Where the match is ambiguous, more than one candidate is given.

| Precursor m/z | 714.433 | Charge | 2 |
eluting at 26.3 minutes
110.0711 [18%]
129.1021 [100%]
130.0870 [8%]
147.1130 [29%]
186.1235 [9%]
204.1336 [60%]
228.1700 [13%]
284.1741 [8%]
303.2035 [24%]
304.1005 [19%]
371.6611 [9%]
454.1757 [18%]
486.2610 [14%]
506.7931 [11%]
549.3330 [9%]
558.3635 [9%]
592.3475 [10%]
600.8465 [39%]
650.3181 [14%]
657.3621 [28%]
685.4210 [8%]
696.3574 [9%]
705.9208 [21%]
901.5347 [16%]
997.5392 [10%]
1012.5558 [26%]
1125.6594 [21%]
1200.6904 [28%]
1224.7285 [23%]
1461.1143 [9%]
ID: VKGNKTEIAALVGK (secure, 99%)
Calculated mass: 1426.8508 Da | Matched intensity: 66% | Cleavages seen: 7 of 13 | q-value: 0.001 | Protein: Large ribosomal subunit protein uL18 (rplR, A0A1H4NB40) | Measured neutral mass: 1426.851 Da | Order not shown by the fragments: V1-K2, G3-K5, T6-I8
Ions assigned: y1 147.1130, y2 204.1336, y3 303.2035, y6 558.3635, y9 901.5347, y12 1200.6904, y12(2+) 600.8465, b2 228.1700, b10(2+) 506.7931, b11 1125.6594, b12 1224.7285, y1-18 129.1021, y1-17 130.0870, y2-18 186.1235, prec-17(2+) 705.9208

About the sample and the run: Origin (species): Maribacter sp. MAR_2009_72. The sample: strain: MAR_2009_72 (DSM 29384); material: cells; medium: HaHa_100V with 0.3 g/L casamino acids; treatment: galactose; dose: 2 g/L; time: harvest at OD600 0.25. Digestion was done with trypsin. Setup: Q Exactive HF, HCD.